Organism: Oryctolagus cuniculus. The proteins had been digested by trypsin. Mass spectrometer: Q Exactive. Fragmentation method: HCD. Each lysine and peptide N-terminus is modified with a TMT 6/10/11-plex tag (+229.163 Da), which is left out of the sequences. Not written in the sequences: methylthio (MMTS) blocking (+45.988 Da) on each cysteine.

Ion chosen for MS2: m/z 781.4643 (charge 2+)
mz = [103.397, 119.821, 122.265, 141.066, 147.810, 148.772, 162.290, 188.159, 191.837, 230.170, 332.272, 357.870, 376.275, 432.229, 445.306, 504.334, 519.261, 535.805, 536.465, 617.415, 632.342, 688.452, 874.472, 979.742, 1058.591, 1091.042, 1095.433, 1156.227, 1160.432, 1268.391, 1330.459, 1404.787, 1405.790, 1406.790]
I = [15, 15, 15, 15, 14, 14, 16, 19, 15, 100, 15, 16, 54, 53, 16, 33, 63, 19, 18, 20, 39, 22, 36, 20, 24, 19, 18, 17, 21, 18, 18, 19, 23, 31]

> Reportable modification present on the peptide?
No reportable modification.

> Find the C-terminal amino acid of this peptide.
Lysine, written K.

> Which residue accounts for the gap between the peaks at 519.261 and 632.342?
The spacing of 113.081 matches leucine or isoleucine (L/I), whose residue mass is 113.084.

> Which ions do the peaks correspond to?
y1 +K (376.28), y2 +Q (504.33), y3 +I (617.42), y4 +A (688.45), b2 +SD (432.23), b3 +S (519.26), b4 +I (632.34), b6 +LE (874.47), b8 +AI (1058.59), intact tag (230.17)

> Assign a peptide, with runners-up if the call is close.
SDSILEAIQK, secure

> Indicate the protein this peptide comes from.
NADH dehydrogenase [ubiquinone] flavoprotein 2, mitochondrial (NDUFV2, G1SY50), residues 145 to 154.

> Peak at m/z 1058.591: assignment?
You are looking at b8 at m/z 1058.591, which corresponds to the first 8 residues (SDSILEAI), charge 1+.

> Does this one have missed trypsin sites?
No site was missed.